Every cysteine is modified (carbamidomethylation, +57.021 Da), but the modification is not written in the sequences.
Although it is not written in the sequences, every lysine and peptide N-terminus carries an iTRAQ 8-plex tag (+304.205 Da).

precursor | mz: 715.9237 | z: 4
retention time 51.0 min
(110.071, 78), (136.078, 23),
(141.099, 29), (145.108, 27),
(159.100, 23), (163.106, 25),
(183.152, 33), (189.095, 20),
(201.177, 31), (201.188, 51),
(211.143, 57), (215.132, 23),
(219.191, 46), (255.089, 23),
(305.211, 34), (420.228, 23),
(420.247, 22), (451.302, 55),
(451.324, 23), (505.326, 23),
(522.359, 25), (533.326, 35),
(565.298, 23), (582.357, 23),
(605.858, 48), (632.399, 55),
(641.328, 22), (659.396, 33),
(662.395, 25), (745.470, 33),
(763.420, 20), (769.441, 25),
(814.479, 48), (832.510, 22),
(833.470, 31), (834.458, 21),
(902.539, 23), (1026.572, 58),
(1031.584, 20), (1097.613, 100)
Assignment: DLVLSHGALLPLLAQLNEHAK (about even); else DLVLSHGALIPLLAQLNEHAK (about even)
Fragment ions (best match): 451.324: y1 +K; 522.359: y2 +A; 769.441: y11^2; 814.479: y20^3; 420.247: b1 +D; 533.326: b2 +L; 632.399: b3 +V; 745.470: b4 +L; 832.510: b5 +S; 1026.572: b7 +HG; 1097.613: b8 +A; 605.858: b9^2 +L; 662.395: b10^2 +L; 505.326: a2; 211.143: internal LP; 110.071: imm. H; 305.211: cleaved tag

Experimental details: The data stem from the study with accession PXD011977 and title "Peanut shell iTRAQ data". The sample derives from Arachis hypogaea. Conditions of this sample: run type: fraction series; material: shell; extract: high-pH reversed-phase peptide fraction; itraq channels: mixed treatment conditions. Digestion was done with trypsin. For these measurements the instrument was TripleTOF 5600.